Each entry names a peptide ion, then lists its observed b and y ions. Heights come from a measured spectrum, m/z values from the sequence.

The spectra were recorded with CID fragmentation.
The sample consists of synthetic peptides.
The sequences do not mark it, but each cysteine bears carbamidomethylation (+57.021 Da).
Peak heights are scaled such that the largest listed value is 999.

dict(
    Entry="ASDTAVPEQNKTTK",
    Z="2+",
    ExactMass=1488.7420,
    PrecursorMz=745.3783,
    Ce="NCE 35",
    mz=np.array([1343.644,1331.680,1242.596,1216.653,1141.548,1115.605,1044.568,1013.453,945.500,899.411,848.447,771.352,719.405,709.860,672.326,666.344,642.309,608.830,591.346,558.306,545.257,522.788,477.303,473.254,446.188,424.727,375.151,349.208,274.103,248.160]),
    intensity=np.array([12,1,9,4,5,30,120,2,999,3,11,3,20,11,3,31,2,99,11,12,120,20,5,41,93,1,21,10,9,4]),
    annotation=["b13","y12","b12","y11","b11","y10","y9","b10","y8","b9","y7","b8","y6","y13 2+","b13 2+","y12 2+","b7","y11 2+","y5","y10 2+","b6","y9 2+","y4","y8 2+","b5","y7 2+","b4","y3","b3","y2"]
)

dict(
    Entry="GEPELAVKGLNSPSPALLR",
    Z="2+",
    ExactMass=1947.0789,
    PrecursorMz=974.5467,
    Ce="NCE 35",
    mz=np.array([1773.974,1762.022,1664.969,1660.891,1547.806,1535.927,1476.769,1422.843,1379.717,1351.806,1292.684,1252.737,1195.632,1124.642,1108.600,1067.621,994.557,954.537,946.036,881.515,881.473,840.494,830.949,824.451,774.407,768.467,753.462,711.925,696.356,690.362,676.406,656.409,626.872,598.320,597.288,569.377,534.314,526.251,497.782,472.324,441.240,413.167,401.287,288.203,284.124]),
    intensity=np.array([51,2,4,16,12,12,3,114,25,184,8,481,76,999,95,113,90,241,16,981,981,183,9,29,3,150,237,60,273,2,52,14,67,40,146,77,3,37,1,5,5,13,16,8,4]),
    annotation=["b18","y17","y16","b17","b16","y15","b15","y14","b14","y13","b13","y12","b12","y11","b11","y10","b10","y9","y18 2+","y17 2+","b9","y8","b17 2+","b8","b16 2+","y15 2+","y7","y14 2+","b7","b14 2+","y13 2+","y6","y12 2+","b12 2+","b6","y5","y10 2+","b5","b10 2+","y4","b9 2+","b4","y3","y2","b3"]
)

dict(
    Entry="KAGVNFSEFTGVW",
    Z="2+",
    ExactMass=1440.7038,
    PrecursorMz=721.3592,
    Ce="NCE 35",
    mz=np.array([1313.616,1242.579,1237.621,1185.557,1138.553,1086.489,1081.531,980.484,972.446,833.415,825.378,738.346,704.373,619.314,617.341,609.303,569.780,541.269,470.272,462.235,417.211,361.187,356.229,309.174,304.166,257.161,205.097,200.139]),
    intensity=np.array([3,15,999,6,212,84,183,313,86,280,50,18,127,495,100,169,134,19,62,84,5,43,128,2,60,5,58,1]),
    annotation=["y12","y11","b12","y10","b11","y9","b10","b9","y8","b8","y7","y6","b7","b12 2+","b6","y5","b11 2+","b10 2+","b5","y4","b8 2+","y3","b4","b6 2+","y2","b3","y1","b2"]
)

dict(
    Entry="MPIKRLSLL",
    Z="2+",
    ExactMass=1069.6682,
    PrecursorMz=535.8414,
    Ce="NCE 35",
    mz=np.array([939.635,939.581,842.582,826.497,739.465,729.498,626.381,601.403,470.321,470.294,470.280,445.302,421.795,413.752,370.236,365.253,342.185,332.218,313.694,301.205,245.186,235.643,229.101]),
    intensity=np.array([155,155,130,26,27,205,29,90,999,999,999,4,87,52,4,13,107,4,2,1,20,1,15]),
    annotation=["y8","b8","y7","b7","b6","y6","b5","y5","y8 2+","b8 2+","b4","y4","y7 2+","b7 2+","b6 2+","y6 2+","b3","y3","b5 2+","y5 2+","y2","b4 2+","b2"]
)

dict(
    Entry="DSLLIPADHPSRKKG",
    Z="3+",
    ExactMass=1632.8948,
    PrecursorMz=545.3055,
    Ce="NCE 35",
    mz=np.array([995.538,962.494,924.501,825.435,809.474,779.939,716.425,715.891,710.408,672.415,659.883,651.844,639.371,603.341,575.362,546.799,530.277,498.273,488.330,481.751,462.754,429.234,405.241,336.711,332.229,316.150,288.185,204.134,203.066]),
    intensity=np.array([2,1,8,8,39,6,259,11,13,109,999,8,8,528,23,2,46,96,55,21,23,197,129,15,8,126,12,15,22]),
    annotation=["y9","b9","y8","b8","y7","b14 2+","y13 2+","b13 2+","b7","y6","y12 2+","b12 2+","b6","y11 2+","y5","y10 2+","b10 2+","y9 2+","y4","b9 2+","y8 2+","b4","y7 2+","y6 2+","y3","b3","y5 2+","y2","b2"]
)

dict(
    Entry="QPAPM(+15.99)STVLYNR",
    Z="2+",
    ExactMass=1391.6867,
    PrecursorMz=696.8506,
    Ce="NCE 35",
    mz=np.array([1264.635,1218.582,1167.583,1104.539,1096.546,999.493,941.476,852.457,828.392,765.425,729.324,664.378,632.821,628.276,584.295,565.309,548.776,500.250,452.225,394.208,383.216,297.156,289.162,226.119]),
    intensity=np.array([1,2,39,8,86,17,3,170,6,118,10,313,19,3,316,479,999,9,481,1,1,18,214,7]),
    annotation=["y11","b11","y10","b10","y9","y8","b9","y7","b8","y6","b7","y5","y11 2+","b6","y10 2+","y4","y9 2+","y8 2+","y3","b4","y6 2+","b3","y2","b2"]
)

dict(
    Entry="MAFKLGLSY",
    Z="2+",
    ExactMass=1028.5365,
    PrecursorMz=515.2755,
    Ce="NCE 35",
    mz=np.array([898.503,848.470,827.466,761.438,680.398,648.354,591.332,552.303,478.248,449.755,439.219,424.739,414.237,382.197,381.223,350.153,296.170,269.113,203.085,182.081]),
    intensity=np.array([304,212,999,277,198,49,65,89,56,15,35,73,62,24,7,104,1,203,253,102]),
    annotation=["y8","b8","y7","b7","y6","b6","b5","y5","b4","y8 2+","y4","b8 2+","y7 2+","y3","b7 2+","b3","b5 2+","y2","b2","y1"]
)

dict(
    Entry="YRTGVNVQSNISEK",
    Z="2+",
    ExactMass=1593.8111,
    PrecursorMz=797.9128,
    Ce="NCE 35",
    mz=np.array([1448.713,1431.755,1319.670,1275.654,1232.638,1174.606,1119.554,1117.585,1018.516,1005.511,918.479,904.473,805.405,790.421,716.381,691.352,677.346,660.339,638.331,616.823,590.314,577.309,560.281,559.296,503.259,478.241,476.271,459.743,452.740,421.219,403.206,395.714,363.187,320.172,276.155]),
    intensity=np.array([649,60,409,297,999,99,545,50,267,257,959,183,99,757,199,374,600,133,27,196,204,275,92,14,31,50,210,35,1,52,11,17,650,137,90]),
    annotation=["b13","y13","b12","y12","b11","y11","b10","y10","y9","b9","b8","y8","y7","b7","y13 2+","b6","y6","b12 2+","y12 2+","b11 2+","y5","b5","b10 2+","y10 2+","b9 2+","b4","y4","b8 2+","y8 2+","b3","y7 2+","b7 2+","y3","b2","y2"]
)

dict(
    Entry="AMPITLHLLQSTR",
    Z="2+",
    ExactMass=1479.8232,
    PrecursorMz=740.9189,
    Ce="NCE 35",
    mz=np.array([1306.719,1278.753,1205.671,1181.700,1118.639,1068.616,990.581,967.568,877.496,854.484,764.412,717.425,705.400,639.880,627.353,604.341,603.339,591.354,559.823,534.812,514.269,491.257,484.288,439.252,427.746,413.222,363.199,359.216,300.138,276.167]),
    intensity=np.array([3,48,6,15,23,100,34,70,36,194,25,97,29,999,16,79,1,10,1,45,10,43,4,26,11,5,27,1,5,4]),
    annotation=["b12","y11","b11","y10","b10","y9","b9","y8","b8","y7","b7","y6","y12 2+","y11 2+","b6","y5","b11 2+","y10 2+","b10 2+","y9 2+","b5","y4","y8 2+","b8 2+","y7 2+","b4","y3","y6 2+","b3","y2"]
)